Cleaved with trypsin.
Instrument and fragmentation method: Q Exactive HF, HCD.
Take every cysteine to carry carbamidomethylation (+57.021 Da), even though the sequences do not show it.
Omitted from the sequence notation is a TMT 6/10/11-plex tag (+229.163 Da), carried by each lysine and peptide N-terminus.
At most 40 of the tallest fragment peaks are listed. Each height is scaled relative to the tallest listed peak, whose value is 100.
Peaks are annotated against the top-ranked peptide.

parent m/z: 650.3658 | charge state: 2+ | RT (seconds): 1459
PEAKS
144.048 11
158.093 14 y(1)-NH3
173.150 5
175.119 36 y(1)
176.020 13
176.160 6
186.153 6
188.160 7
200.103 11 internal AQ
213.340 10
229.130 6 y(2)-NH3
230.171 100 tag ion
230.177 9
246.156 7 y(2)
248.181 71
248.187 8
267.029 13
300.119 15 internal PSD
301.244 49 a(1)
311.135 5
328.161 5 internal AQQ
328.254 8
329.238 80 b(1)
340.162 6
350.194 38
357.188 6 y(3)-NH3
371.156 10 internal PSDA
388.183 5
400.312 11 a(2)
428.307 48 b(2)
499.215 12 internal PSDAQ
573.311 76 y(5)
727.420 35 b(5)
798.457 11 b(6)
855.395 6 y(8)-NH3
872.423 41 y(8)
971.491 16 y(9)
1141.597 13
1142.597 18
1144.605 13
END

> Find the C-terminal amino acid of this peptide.
R, arginine.

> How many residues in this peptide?
10 amino acid residues.

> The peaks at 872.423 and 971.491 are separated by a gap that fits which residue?
It works out to 99.068, which fits valine (V) (residue mass 99.068).

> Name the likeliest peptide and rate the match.
VVPSDAQQAR (confidence 99%)

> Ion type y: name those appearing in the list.
y1, y2, y5, y8 and y9.